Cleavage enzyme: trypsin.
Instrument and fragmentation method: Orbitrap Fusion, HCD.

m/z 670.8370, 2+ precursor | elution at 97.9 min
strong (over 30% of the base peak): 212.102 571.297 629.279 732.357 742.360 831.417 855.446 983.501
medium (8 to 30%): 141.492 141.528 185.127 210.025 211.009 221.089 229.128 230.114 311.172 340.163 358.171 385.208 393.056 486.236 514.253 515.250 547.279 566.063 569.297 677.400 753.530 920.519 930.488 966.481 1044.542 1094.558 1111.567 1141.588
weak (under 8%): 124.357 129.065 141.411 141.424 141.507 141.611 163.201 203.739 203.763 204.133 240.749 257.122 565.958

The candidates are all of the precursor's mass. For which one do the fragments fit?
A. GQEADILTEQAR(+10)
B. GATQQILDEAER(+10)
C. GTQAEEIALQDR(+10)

GATQQILDEAER(+10) (B).

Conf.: 0.99
Peak annotations:
129.07  b2
185.13  y1
212.10  b3-H2O
229.13  internal QQ-CO
230.11  b3
257.12  internal QQ
340.16  b4-H2O
358.17  b4
385.21  y3
486.24  b5
514.25  y4
547.28  y9-H2O++
629.28  y5
742.36  y6
855.45  y7
966.48  y8-NH3
983.50  y8
1111.57  y9